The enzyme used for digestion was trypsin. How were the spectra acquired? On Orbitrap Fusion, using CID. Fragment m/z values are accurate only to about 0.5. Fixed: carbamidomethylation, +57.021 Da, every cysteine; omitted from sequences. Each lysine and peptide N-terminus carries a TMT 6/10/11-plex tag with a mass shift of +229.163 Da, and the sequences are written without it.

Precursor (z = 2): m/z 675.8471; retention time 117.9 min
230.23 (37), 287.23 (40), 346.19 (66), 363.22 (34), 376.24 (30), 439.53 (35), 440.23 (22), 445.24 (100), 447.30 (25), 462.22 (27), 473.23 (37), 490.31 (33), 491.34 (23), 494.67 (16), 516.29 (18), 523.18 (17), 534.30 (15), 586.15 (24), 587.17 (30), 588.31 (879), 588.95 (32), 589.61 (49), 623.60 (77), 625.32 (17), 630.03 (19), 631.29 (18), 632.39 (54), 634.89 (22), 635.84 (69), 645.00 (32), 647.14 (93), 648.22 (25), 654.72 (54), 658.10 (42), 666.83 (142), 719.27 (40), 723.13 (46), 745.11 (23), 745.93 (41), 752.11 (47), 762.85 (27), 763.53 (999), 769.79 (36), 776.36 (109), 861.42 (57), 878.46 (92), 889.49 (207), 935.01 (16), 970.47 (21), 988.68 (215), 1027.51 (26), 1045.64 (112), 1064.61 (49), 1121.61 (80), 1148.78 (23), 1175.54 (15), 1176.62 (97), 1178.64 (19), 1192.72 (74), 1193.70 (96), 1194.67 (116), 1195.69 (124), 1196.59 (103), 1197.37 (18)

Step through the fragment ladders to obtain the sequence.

The precursor's neutral mass is 1349.680 Da, given m/z 675.8471 and charge 2+.

Series: y; read from: C-terminus; start: water plus a proton (19.018):
y 363.22: +344.20 = residues left unassigned
y 462.22: +99.00 = V
y 632.39: +170.17 = a gap that fits A + V, or G + L/I (order open)
y 763.53: +131.14 = M
y 878.46: +114.93 = D
y 1064.61: +186.15 = W
The gap from the last y ion to the whole peptide (MH+) is 286.08, which corresponds to G with the terminal +229.16

b ladder (N-terminus first), start = proton (1.007):
b1 287.23: +286.22 = G with the terminal +229.16
b2 473.23: +186.00 = W
b3 588.31: +115.08 = D
b4 719.27: +130.96 = M
b5 776.36: +57.09 = G
b6 889.49: +113.13 = L/I
b7 988.68: +99.19 = V
b8 1045.64: +56.96 = G
b9 1176.62: +130.98 = M
Gap from the last b ion to MH+ - H2O: 156.06 = R

The peptide that matches is GWDMGLVGMR, with a calculated mass of 1349.679 Da. The ladders do not distinguish L from I.

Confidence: secure
Peaks accounted for:
y3+: 363.22
y4+: 462.22
y6+: 632.39
y7+: 763.53
y8+: 878.46
y9+: 1064.61
b1+: 287.23
b2+: 473.23
b3+: 588.31
b4+: 719.27
b5+: 776.36
b6+: 889.49
b7+: 988.68
b8+: 1045.64
b9+: 1176.62
y3-NH3+: 346.19
b7-H2O+: 970.47
b8-H2O+: 1027.51
a2+ or y4-NH3+: 445.24
p-H2O++: 666.83